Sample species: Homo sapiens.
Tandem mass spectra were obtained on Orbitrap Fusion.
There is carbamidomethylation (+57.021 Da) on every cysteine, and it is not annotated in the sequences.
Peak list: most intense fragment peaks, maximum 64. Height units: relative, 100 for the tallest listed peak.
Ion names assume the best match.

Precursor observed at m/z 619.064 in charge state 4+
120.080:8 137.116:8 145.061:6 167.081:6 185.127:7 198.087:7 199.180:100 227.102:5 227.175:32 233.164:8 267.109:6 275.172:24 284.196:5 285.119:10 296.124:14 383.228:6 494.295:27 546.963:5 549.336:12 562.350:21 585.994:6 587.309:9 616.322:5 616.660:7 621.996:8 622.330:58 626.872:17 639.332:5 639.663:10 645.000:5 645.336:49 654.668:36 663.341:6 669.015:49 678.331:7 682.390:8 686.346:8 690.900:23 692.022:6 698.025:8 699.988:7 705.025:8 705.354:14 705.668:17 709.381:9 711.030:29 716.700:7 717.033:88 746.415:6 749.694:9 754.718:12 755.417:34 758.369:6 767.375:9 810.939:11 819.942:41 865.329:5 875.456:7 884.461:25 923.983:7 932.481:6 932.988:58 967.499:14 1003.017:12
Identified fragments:
- y1+ +R[Label:13C(6)15N(4)], 185.127
- y3+ +PT, 383.228
- y4+ +R[Label:13C(6)15N(4)], 549.336
- y4++, 275.172
- y8++, 494.295
- y9++ +K[Label:13C(6)15N(2)], 562.350
- y10++ +E, 626.872
- y11++ +Q, 690.900
- y12++ +E, 755.417
- y13++ +E, 819.942
- y13+++, 546.963
- y14++ +E, 884.461
- y15++ +P, 932.988
- y15+++, 622.330
- y19+++, 749.694
- b2+ +IL, 227.175
- b3+ +G, 284.196
- y11-NH3++, 682.390
- y12-H2O++, 746.415
- y13-H2O++, 810.939
- y14-H2O++, 875.456
- y15-H2O++, 923.983
- y16-H3PO4++, 967.499
- y17-H3PO4++, 1003.017
- a2+, 199.180
- internal-GS, 145.061
- internal-PE, 227.102
Proposed sequence: ILGSAS[Phospho]PEEEQEK[Label:13C(6)15N(2)]PILDR[Label:13C(6)15N(4)]PTR[Label:13C(6)15N(4)] [0.98]
Mods: phosphorylation on S6, a heavy SILAC label on K13, a heavy SILAC label on R18 and a heavy SILAC label on R21; Theoretical neutral mass: 2472.2256 Da; Matched intensity: 54%; Bonds covered: 13 of 20; Species: Homo sapiens; Order not fixed by the main ion series: S4-S6, P14-D17, P19-T20